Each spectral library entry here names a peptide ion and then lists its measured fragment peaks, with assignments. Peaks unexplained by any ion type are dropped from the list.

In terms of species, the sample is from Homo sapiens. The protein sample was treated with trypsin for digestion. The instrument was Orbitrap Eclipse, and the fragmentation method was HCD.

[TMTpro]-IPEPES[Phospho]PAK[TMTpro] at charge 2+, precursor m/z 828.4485
199.1068 = 4 (internal PE-CO)
227.1018 = 8 (internal PE)
305.2136 = 40 (cleaved tag)
344.7185 = 10 (y4-H3PO4 2+)
390.3029 = 60 (a1)
394.0998 = 2 (internal PES[Phospho])
418.2978 = 100 (b1)
451.3192 = 28 (y1)
457.7661 = 7 (y6-H3PO4 2+)
506.7544 = 6 (y6 2+)
522.3568 = 6 (y2)
570.8140 = 2 (y8-H3PO4 2+)
616.3983 = 3 (a3)
619.4086 = 48 (y3)
644.3932 = 17 (b3)
688.4301 = 25 (y4-H3PO4)
779.4595 = 14 (prec-H3PO4 2+)
817.4723 = 4 (y5-H3PO4)
870.4876 = 2 (b5)
914.5242 = 45 (y6-H3PO4)
939.5082 = 7 (b6-H3PO4)
1012.4996 = 5 (y6)
1043.5669 = 2 (y7-H3PO4)
1140.6182 = 42 (y8-H3PO4)
1238.5944 = 3 (y8)
Certainty: 0.99

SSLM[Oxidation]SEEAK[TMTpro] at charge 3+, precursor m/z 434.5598
305.2148 = 17 (cleaved tag)
451.3206 = 100 (y1)
522.3578 = 60 (y2)
633.3899 = 11 (y3-H2O)
651.4004 = 26 (y3)
762.4321 = 6 (y4-H2O)
780.4426 = 11 (y4)
Certainty: 0.90

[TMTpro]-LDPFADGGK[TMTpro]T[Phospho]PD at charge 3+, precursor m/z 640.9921
120.0804 = 35 (imm F)
213.0862 = 4 (y2-H2O)
231.0967 = 48 (y2)
305.2134 = 23 (cleaved tag)
314.1335 = 10 (y3-H3PO4)
373.7210 = 13 (y4-H3PO4 2+)
390.3023 = 11 (a1)
418.2972 = 23 (b1)
430.7422 = 12 (y6-H3PO4 2+)
488.2554 = 5 (y7-H3PO4 2+)
490.3294 = 14 (internal GK[TMTpro])
505.3289 = 3 (a2)
533.3239 = 100 (b2)
547.3506 = 6 (internal GGK[TMTpro])
630.3785 = 36 (b3)
662.3768 = 4 (internal DGGK[TMTpro])
746.4311 = 4 (y4-H3PO4)
749.4484 = 8 (a4)
755.4292 = 3 (b9 2+)
777.4433 = 14 (b4)
796.9476 = 9 (b10-H3PO4 2+)
848.4795 = 4 (b5)
860.4762 = 7 (y6-H3PO4)
963.5057 = 7 (b6)
975.5018 = 6 (y7-H3PO4)
1046.5366 = 4 (y8-H3PO4)
Certainty: 0.99